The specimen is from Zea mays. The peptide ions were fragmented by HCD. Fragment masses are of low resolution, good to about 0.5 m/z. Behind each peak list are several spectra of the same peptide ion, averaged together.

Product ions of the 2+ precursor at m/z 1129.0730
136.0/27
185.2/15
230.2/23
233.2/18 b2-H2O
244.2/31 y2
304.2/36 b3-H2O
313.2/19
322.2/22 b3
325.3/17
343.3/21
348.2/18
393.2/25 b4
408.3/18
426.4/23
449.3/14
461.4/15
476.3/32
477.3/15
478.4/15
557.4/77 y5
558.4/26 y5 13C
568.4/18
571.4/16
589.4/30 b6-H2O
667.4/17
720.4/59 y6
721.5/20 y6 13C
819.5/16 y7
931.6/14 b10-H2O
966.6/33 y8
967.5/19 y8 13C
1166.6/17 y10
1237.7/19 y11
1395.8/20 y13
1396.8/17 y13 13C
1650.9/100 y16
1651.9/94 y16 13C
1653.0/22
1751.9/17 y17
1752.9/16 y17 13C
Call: YSAALTPSASAATVFVYPSEPK, probability 0.99
Monoisotopic mass: 2256.1314 Da; Explained intensity: 68%